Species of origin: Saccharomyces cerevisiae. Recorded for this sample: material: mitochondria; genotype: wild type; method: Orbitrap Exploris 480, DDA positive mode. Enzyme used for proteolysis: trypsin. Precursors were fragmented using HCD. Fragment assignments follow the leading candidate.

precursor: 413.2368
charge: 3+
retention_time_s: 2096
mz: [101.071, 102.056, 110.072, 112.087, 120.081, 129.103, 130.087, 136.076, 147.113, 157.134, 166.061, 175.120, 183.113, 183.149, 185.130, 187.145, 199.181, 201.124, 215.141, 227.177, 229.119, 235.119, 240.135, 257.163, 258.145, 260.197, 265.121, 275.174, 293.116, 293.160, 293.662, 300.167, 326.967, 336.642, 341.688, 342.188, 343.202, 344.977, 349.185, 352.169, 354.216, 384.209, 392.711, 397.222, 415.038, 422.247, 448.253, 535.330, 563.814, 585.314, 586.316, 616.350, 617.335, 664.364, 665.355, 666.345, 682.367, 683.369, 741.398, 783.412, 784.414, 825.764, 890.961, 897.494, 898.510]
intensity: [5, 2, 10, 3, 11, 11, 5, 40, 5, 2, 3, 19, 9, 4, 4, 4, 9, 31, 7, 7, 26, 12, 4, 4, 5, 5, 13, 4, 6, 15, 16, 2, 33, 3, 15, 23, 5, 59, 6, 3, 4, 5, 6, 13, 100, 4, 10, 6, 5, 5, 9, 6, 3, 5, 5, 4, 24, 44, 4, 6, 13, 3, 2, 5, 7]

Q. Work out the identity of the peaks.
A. y1 at 175.12 | y3 at 349.19 | y4 at 448.25 | y5 at 585.31 | y5²⁺ at 293.16 | y6 at 682.37 | y6²⁺ at 341.69 | y7 at 783.41 | b2 at 229.12 | a2 at 201.12 | Imm-H at 110.07 | Imm-R-NH3 at 112.09

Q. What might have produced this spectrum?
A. IDLLTPHVSSR 99%